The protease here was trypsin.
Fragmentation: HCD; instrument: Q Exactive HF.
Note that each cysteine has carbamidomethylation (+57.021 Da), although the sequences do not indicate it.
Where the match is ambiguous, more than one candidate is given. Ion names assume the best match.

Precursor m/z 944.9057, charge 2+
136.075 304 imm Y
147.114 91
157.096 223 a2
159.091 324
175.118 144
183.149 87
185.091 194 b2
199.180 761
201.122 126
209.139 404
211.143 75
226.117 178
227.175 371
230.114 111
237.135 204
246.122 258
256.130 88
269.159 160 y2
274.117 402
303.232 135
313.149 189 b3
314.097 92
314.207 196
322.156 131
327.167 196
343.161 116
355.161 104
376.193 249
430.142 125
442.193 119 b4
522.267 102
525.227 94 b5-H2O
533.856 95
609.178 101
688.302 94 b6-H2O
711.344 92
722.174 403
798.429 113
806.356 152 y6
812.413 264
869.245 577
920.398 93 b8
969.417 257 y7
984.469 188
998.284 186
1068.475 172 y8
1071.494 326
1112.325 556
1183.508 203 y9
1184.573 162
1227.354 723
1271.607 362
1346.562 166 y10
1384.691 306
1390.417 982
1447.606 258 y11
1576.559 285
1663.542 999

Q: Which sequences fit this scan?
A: SPQETYDVYCYVDHL, 0.99

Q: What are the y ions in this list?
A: y2, y6, y7, y8, y9, y10 and y11.

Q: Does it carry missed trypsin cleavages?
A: No.

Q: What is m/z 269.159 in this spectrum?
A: mz=269.159; ion=y2; description=the last 2 residues (HL), charge 1+

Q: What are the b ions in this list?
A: b2, b3, b4 and b8.